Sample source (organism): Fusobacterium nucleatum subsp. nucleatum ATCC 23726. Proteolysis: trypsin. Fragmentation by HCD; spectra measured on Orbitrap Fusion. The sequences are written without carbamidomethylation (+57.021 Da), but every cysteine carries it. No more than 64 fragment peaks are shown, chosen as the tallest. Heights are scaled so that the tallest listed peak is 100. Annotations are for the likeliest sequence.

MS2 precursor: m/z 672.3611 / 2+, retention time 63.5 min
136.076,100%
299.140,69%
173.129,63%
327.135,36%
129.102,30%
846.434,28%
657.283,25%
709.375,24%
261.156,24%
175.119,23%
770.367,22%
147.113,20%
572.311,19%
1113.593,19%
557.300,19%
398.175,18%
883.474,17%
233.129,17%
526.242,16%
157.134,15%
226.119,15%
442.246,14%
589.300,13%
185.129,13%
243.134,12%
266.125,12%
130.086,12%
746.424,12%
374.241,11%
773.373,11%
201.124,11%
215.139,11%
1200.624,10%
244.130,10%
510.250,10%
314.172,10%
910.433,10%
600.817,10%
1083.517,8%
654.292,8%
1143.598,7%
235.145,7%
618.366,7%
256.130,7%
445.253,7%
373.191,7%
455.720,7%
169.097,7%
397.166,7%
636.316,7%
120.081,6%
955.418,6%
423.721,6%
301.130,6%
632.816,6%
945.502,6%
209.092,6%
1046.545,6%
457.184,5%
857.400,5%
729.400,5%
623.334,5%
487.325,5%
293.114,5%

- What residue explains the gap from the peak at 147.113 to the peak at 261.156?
  The spacing of 114.043 matches asparagine (N), whose residue mass is 114.043.

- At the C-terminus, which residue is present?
  Lysine, symbol K.

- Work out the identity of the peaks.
  147.11 (y(1)), 261.16 (y(2)), 374.24 (y(3)), 487.33 (y(4)), 618.37 (y(5)), 746.42 (y(6)), 442.25 (y(7)^2+), 1046.55 (y(8)), 1143.60 (y(9)), 201.12 (b(2)), 857.40 (b(7)), 129.10 (y(1)-18), 130.09 (y(1)-17), 244.13 (y(2)-17), 729.40 (y(6)-17), 173.13 (a(2)), 373.19 (internal QMI), 397.17 (internal HQM), 510.25 (internal HQMI), 526.24 (internal PYHQ), 657.28 (internal PYHQM), 770.37 (internal PYHQMI), 136.08 (imm. Y)

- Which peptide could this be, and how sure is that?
  SLPYHQMILNK (0.99)

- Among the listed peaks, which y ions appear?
  y1, y2, y3, y4, y5, y6, y7, y8 and y9.

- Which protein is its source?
  Aspartate--ammonia ligase (asnA, P58824), residues 268 to 278.